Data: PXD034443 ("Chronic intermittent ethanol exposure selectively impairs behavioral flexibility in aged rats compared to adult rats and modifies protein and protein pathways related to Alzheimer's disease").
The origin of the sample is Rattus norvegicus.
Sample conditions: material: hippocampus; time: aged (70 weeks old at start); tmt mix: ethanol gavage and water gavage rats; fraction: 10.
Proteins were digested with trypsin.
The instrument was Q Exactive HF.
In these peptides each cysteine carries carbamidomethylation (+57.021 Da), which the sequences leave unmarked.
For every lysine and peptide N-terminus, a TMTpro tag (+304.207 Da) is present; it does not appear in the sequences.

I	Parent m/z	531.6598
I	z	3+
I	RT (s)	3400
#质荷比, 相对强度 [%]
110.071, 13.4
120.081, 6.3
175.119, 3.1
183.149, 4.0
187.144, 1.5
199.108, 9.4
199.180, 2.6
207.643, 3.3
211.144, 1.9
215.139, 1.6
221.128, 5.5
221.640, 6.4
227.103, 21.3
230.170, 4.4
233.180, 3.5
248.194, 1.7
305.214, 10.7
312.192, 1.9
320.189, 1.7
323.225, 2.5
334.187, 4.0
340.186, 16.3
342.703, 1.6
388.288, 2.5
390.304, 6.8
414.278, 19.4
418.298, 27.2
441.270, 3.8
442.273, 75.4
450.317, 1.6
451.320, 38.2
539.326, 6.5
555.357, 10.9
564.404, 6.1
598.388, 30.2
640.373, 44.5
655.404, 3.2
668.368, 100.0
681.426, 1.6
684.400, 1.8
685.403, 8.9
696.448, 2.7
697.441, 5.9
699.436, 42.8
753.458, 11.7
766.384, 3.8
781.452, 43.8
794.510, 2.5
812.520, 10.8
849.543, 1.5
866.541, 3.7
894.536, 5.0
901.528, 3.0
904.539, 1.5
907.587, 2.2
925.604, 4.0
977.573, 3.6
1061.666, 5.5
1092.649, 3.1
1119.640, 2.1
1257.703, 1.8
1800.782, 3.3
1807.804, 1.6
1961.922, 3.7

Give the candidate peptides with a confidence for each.
#1 HPELITFK, near certain, 99%

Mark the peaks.
451.320 = y1 | 598.388 = y2 | 699.436 = y3 | 812.520 = y4 | 925.604 = y5 | 442.273 = b1 | 221.640 = b1++ | 539.326 = b2 | 668.368 = b3 | 781.452 = b4 | 894.536 = b5 | 681.426 = y3-H2O | 794.510 = y4-H2O | 907.587 = y5-H2O | 977.573 = b6-H2O | 414.278 = a1 | 640.373 = a3 | 753.458 = a4 | 866.541 = a5 | 187.144 = internal-IT-CO | 199.108 = internal-PE-CO | 215.139 = internal-IT | 227.103 = internal-PE | 340.186 = internal-PEL | 110.071 = immonium H | 120.081 = immonium F | 305.214 = intact tag

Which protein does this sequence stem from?
TBC1 domain family member 23 (Tbc1d23, D4AAH9), residues 650 to 657; it is shared, with other genes numbering 1.